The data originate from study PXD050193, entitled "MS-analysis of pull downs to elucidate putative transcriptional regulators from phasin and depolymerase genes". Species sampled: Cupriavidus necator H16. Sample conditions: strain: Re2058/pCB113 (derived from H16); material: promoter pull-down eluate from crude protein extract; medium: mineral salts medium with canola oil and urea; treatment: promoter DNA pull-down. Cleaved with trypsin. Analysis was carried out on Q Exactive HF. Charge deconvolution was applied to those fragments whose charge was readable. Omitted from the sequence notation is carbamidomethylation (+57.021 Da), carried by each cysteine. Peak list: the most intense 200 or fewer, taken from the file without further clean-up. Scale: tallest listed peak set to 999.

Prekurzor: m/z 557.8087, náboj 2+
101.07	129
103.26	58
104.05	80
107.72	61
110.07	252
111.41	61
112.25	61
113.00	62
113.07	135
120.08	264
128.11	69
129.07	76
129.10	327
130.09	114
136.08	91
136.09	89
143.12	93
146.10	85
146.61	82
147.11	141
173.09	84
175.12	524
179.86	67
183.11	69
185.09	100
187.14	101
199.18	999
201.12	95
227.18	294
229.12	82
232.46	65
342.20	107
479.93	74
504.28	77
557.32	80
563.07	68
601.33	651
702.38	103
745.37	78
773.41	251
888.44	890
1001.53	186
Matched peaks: 175.12 is y1; 504.28 is y4; 601.33 is y5; 702.38 is y6; 773.41 is y7; 888.44 is y8; 1001.53 is y9; 227.18 is b2; 342.20 is b3; 199.18 is a2; 173.09 is int(AT); 183.11 is int(SI-H2O); 185.09 is int(PS); 201.12 is int(SI); 229.12 is int(LD)
Peptide matches:
- ILDATPSIER [0.99]
Chemical formula: C48H83N13O17 | Monoisotopic mass: 1113.6030 Da | Error: -0.1 ppm | Backbone bonds with an ion: 7 of 9 | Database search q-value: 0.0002 | Protein match: Gamma-glutamate-cysteine ligase (gshA, Q0KEU8) | Protein positions: 20-29 | Species: Cupriavidus necator | Measured neutral mass: 1113.603 Da